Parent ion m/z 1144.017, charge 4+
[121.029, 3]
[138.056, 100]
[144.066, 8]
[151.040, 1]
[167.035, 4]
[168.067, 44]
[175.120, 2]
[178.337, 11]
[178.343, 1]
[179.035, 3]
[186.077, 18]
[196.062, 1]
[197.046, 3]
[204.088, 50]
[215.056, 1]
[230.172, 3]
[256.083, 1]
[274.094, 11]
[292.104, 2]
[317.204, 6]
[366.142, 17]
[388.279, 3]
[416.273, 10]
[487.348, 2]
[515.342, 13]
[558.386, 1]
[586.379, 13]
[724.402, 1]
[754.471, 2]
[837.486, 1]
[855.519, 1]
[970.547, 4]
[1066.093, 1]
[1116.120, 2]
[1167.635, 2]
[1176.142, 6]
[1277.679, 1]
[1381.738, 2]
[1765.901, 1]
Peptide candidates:
* [TMT6plex]-SVVAPATDGGLNLTSTFLR plus an N-glycan near 2425 Da; its composition is open 90%
Fragment annotation:
- 175.120: y1
- 724.402: y6
- 837.486: y7
- 317.204: b1
- 416.273: b2
- 515.342: b3
- 586.379: b4
- 754.471: b6
- 855.519: b7
- 970.547: b8
- 388.279: a2
- 487.348: a3
- 558.386: a4
- 138.056: oxonium HexNAc fragment
- 144.066: oxonium HexNAc fragment
- 168.067: oxonium HexNAc-2H2O
- 186.077: oxonium HexNAc-H2O
- 204.088: oxonium HexNAc
- 274.094: oxonium NeuAc-H2O
- 292.104: oxonium NeuAc
- 366.142: oxonium HexHexNAc
- 1176.142: Y1++
- 1277.679: Y2++
- 230.172: tag ion

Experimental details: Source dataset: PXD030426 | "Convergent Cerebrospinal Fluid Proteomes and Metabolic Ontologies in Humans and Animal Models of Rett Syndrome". The study covers Homo sapiens and Rattus norvegicus. Digest: trypsin. Measured on Orbitrap Fusion Lumos (HCD).